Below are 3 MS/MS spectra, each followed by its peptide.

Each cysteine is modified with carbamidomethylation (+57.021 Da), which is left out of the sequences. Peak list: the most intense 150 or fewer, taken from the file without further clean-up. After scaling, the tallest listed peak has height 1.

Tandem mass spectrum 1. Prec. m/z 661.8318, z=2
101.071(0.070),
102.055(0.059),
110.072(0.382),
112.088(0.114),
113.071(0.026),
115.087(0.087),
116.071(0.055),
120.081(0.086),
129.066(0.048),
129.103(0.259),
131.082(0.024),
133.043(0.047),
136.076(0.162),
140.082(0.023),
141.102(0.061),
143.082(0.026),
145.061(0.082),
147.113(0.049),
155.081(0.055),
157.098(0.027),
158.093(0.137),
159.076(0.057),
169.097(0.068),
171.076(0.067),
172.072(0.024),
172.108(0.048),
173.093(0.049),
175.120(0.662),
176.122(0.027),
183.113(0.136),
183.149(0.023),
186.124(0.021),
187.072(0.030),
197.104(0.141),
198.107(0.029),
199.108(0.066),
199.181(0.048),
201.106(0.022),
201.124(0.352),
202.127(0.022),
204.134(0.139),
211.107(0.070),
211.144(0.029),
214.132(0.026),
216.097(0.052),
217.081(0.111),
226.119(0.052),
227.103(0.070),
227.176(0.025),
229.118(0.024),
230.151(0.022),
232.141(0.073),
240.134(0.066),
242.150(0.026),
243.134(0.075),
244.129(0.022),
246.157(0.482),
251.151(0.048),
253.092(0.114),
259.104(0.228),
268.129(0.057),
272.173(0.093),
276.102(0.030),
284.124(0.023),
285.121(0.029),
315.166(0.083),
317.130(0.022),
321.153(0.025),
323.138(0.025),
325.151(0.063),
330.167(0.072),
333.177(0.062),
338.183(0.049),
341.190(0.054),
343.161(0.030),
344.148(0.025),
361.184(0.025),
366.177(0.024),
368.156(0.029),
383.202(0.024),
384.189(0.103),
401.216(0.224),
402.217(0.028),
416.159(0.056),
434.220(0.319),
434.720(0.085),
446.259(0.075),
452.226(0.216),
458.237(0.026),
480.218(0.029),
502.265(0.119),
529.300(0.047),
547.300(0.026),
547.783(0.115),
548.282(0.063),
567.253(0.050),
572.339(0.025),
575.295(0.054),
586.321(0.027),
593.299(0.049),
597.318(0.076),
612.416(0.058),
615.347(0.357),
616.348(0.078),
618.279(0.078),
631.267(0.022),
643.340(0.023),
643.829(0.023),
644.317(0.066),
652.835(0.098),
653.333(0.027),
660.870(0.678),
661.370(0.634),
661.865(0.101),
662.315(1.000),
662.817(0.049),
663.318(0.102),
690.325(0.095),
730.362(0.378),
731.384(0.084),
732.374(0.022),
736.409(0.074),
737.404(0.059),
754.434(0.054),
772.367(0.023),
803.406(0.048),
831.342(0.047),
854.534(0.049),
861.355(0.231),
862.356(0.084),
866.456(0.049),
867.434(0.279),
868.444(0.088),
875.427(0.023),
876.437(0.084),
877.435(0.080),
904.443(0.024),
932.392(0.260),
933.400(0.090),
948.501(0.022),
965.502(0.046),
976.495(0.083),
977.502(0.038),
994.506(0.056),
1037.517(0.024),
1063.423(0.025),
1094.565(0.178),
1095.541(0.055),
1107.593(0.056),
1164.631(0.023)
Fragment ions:
y1	175.120
y3	401.216
y4	502.265
y5	615.347
y6	730.362
y7	867.434
y7(2+)	434.220
y10	1094.565
y10(2+)	547.783
y11(2+)	597.318
b2	229.118
b4	343.161
b6	593.299
y1-NH3	158.093
y3-H2O	383.202
y3-NH3	384.189
b2-H2O	211.107
b3-H2O	268.129
b4-H2O	325.151
b6-H2O	575.295
b7-H2O	690.325
b8-H2O	803.406
b9-H2O	904.443
a1	102.055
a2	201.124
a4	315.166
parent-H2O(2+)	652.835
int VG-CO	129.103
int VG	157.098
int TP	199.108
int PE	227.103
int LH	251.151
int HD	253.092
int DLT	330.167
int LHD	366.177
imm(H)	110.072
imm(R-NH3)	112.088
y1 isotope	176.122
a2 isotope	202.127
y3 isotope	402.217
y7(2+) isotope	434.720
y10(2+) isotope	548.282
y5 isotope	616.348
parent-H2O(2+) isotope	653.333
y7 isotope	868.444
Proposed peptide: EVGGLHDLTPER [very likely]

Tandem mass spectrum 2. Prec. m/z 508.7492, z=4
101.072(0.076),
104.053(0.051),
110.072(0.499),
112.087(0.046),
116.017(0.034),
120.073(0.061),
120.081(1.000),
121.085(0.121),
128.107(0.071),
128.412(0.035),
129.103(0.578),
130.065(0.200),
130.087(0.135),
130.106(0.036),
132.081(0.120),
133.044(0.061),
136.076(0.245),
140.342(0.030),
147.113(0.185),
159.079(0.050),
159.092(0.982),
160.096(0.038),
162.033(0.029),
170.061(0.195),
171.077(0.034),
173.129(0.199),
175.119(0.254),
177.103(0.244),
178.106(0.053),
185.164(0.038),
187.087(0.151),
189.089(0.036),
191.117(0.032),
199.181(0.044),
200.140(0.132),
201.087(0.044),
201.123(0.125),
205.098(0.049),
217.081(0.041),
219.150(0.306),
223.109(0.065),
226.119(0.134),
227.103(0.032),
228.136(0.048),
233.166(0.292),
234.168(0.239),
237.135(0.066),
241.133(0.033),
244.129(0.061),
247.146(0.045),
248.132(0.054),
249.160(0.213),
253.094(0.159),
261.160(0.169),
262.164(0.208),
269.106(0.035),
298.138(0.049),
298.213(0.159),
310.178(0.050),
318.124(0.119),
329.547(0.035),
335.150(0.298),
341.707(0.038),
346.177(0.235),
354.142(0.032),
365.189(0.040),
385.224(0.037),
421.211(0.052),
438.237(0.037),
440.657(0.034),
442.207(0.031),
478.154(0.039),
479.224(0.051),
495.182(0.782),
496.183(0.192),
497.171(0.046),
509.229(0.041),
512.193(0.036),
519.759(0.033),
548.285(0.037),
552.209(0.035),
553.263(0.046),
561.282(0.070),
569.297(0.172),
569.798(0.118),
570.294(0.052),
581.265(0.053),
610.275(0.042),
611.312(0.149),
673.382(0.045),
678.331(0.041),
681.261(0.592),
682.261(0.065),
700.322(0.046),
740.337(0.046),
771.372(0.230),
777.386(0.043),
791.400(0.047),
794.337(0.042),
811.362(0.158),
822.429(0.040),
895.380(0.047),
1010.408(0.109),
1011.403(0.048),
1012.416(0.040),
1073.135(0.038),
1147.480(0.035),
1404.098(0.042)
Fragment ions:
y1	175.119
y2	335.150
y3	495.182
y4	681.261
y5	794.337
y6	895.380
y7	1010.408
y8	1147.480
b2	201.123
b10(2+)	569.297
y2-NH3	318.124
y3-NH3	478.154
b3-H2O	298.138
b11-NH3(2+)	611.312
a2	173.129
int HDT	354.142
imm(Q)	101.072
imm(H)	110.072
imm(R-NH3)	112.087
imm(C(cam))	133.044
imm(W)	159.092
imm(W) isotope	160.096
y3 isotope	496.183
b10(2+) isotope	569.798
y4 isotope	682.261
y7 isotope	1011.403
Proposed peptide: VTDKLTQVHDTIWCCR [near certain]

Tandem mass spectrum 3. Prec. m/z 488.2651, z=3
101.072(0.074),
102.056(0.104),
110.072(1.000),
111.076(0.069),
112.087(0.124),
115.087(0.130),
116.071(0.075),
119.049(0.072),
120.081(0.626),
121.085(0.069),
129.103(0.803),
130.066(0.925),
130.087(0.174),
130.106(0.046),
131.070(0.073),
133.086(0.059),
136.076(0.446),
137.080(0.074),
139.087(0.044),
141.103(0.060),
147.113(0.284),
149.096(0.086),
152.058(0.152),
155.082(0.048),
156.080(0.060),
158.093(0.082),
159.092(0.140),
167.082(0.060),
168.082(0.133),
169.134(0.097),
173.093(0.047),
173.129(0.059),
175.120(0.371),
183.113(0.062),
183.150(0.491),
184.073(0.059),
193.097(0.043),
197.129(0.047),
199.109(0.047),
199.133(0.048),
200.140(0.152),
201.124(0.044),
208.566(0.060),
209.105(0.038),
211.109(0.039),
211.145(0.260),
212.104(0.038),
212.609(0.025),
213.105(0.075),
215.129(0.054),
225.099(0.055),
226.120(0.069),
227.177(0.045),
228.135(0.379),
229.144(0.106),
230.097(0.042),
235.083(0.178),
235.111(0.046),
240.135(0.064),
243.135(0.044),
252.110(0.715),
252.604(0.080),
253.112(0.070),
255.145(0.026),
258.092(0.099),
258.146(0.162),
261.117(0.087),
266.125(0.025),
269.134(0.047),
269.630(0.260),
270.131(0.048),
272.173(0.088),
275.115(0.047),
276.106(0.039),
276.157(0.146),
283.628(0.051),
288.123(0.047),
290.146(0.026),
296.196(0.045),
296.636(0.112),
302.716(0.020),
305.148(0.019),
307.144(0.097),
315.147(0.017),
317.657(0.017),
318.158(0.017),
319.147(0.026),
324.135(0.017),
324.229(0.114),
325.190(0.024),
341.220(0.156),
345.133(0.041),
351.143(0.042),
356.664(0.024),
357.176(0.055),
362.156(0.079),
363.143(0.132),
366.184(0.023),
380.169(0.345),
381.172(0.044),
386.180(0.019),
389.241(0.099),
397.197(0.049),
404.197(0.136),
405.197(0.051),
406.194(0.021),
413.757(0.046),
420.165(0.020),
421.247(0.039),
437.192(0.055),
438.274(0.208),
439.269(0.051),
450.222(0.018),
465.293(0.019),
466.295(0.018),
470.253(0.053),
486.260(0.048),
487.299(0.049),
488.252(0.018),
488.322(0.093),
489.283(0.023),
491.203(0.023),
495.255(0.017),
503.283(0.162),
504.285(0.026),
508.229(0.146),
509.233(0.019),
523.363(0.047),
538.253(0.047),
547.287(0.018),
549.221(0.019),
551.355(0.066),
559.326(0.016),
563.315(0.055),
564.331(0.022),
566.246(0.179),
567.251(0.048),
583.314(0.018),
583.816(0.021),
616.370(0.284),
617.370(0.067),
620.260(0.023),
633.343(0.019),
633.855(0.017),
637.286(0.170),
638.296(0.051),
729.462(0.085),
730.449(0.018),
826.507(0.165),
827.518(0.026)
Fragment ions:
y1	147.113
y2	276.157
y3	389.241
y4	503.283
y5	616.370
y7	826.507
y7(2+)	413.757
b2	252.110
b3	380.169
b4	566.246
b4(2+)	283.628
b5	637.286
b5(2+)	319.147
y1-H2O	129.103
y1-NH3	130.087
y2-H2O	258.146
y2-NH3(2+)	130.066
y4-NH3	486.260
b2-NH3	235.083
b3-H2O	362.156
b3-NH3	363.143
b4-NH3	549.221
b4-NH3(2+)	275.115
b5-NH3	620.260
a4	538.253
int PIL	324.229
int ILN	341.220
int NIE	357.176
int PILN	438.274
int PILNI	551.355
imm(Q)	101.072
imm(E)	102.056
imm(H)	110.072
imm(W)	159.092
imm(H) isotope	111.076
y1-H2O isotope	130.106
b2 isotope	253.112
b3 isotope	381.172
y4 isotope	504.285
b4 isotope	567.251
y5 isotope	617.370
Proposed peptide: NHQWAPILNIEK [near certain]

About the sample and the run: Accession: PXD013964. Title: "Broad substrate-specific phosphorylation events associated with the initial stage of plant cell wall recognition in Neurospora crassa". Derived from Neurospora crassa. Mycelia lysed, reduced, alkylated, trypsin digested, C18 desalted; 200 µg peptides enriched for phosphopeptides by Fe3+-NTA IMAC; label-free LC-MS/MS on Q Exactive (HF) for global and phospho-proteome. The sample was digested using trypsin.